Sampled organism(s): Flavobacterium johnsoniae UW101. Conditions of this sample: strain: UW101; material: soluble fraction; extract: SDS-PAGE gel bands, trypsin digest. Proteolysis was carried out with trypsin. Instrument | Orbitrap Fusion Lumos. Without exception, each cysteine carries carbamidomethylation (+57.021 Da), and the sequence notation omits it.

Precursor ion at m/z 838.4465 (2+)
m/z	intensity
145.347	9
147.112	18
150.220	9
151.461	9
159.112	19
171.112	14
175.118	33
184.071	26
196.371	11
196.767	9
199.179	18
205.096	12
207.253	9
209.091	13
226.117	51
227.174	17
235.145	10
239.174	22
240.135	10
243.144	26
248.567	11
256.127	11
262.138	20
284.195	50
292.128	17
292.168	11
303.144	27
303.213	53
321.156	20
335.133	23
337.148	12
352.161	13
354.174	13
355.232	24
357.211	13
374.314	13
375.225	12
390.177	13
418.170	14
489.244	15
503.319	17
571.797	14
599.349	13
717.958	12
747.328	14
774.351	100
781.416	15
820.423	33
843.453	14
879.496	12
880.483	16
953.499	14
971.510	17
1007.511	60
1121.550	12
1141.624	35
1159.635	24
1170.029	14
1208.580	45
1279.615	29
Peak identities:
- b2, 171.112
- y1, 175.118
- b3, 284.195
- y2, 303.213
- internal GLLA, 355.232
- y6, 781.416
- y8, 1007.511
- y9, 1121.550
- y10, 1208.580
- y11, 1279.615
Peptide: IGLLASNPELYSN[Deamidated]KR
Assignment confidence: almost certain, 98%
Other candidates: none found
Mods: deamidation on N13
Molecular formula: C74H122N20O24
Monoisotopic mass: 1674.8941 Da
Explained intensity: 27%
Bonds covered: 9 of 14
Protein: Probable alpha-L-glutamate ligase (Fjoh_2582, A5FGR6)
Order not fixed by the main ion series: I1-G2, P8-E9, L10-N13